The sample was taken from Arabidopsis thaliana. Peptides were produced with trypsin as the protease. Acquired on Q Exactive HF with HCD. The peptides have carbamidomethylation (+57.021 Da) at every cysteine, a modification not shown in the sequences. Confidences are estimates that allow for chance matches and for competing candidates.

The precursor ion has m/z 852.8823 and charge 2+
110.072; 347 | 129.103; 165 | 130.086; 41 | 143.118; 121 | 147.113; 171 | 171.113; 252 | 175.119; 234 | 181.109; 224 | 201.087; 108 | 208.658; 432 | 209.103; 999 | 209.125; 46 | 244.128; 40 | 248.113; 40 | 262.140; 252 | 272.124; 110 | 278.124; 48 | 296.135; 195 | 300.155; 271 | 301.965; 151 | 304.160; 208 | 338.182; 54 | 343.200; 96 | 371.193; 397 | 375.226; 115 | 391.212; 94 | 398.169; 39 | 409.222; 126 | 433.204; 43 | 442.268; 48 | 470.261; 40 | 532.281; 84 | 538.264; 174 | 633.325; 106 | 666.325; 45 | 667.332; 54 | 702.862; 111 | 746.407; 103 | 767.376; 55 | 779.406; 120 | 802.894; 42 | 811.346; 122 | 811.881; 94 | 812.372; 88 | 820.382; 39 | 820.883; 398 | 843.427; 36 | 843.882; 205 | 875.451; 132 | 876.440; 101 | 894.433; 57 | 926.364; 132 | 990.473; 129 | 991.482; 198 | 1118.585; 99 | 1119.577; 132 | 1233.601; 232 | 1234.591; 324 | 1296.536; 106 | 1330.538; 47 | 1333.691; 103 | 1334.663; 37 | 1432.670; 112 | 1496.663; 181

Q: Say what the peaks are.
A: 147.113 (y1 +K); 262.140 (y2 +D); 375.226 (y3 +I); 811.346 (y6 +M(ox)CE); 926.364 (y7 +D); 1296.536 (y10 +EQI); 1496.663 (y12 +SI); 209.103 (b2 +HA); 296.135 (b3 +S); 409.222 (b4 +I); 538.264 (b5 +E); 666.325 (b6 +Q); 779.406 (b7 +I); 894.433 (b8 +D); 1330.538 (b11 +M(ox)CE); 129.103 (y1-H2O); 130.086 (y1-NH3); 244.128 (y2-H2O); 1432.670 (y12-CH4SO); 278.124 (b3-H2O); 391.212 (b4-H2O); 181.109 (a2); 820.883 (precursor-CH4SO++); 843.882 (precursor-H2O++); 110.072 (imm. H)

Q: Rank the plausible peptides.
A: HASIEQIDM(ox)CEIDK (prob. 99%)
Further peaks fit a co-eluting peptide: VAEAVDKDELTVEER (2+), giving 171.113 (b2); 175.119 (y1); 300.155 (b3); 304.160 (y2); 371.193 (b4); 433.204 (y3); 470.261 (b5); 633.325 (y5); 746.407 (y6); 875.451 (y7); 990.473 (y8); 1233.601 (y10)